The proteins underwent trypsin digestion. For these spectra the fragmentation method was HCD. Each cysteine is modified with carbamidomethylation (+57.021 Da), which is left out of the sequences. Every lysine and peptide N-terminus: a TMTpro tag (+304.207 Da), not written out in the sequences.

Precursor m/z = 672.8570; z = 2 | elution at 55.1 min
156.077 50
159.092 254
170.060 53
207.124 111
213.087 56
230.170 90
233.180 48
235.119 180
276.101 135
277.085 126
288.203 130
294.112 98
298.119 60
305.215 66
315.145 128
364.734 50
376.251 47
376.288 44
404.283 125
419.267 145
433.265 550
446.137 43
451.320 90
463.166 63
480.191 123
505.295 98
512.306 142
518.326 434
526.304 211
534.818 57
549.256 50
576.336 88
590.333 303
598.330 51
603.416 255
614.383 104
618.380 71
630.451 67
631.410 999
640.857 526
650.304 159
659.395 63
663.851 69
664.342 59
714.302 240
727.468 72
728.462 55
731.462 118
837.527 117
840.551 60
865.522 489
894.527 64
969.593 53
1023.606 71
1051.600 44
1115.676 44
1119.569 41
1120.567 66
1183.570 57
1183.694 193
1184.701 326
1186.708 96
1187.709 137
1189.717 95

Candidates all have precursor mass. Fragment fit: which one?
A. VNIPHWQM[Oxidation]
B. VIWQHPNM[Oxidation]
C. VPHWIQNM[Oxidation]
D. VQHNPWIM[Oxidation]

A

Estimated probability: 99%
Peak assignments: b3 631.410 | b5^2+ 433.265 | parent-64^2+ 640.857 | b5 865.522 | b2 518.326 | b7^2+ 590.333 | a3 603.416 | immonium W 159.092 | y5 714.302 | b6^2+ 526.304 | int. PH 235.119 | y5-64 650.304 | y2-18 276.101 | int. WQ 315.145 | y2-17 277.085 | b1 404.283 | y3 480.191 | a5 837.527 | int. PH-28 207.124 | b3-17 614.383 | y2 294.112 | a6 1023.606 | parent-18^2+ 663.851 | cleaved tag 305.215 | y3-17 463.166 | parent-17^2+ 664.342 | b4 728.462 | int. PHWQ 549.256 | b6 1051.600 | a1 376.288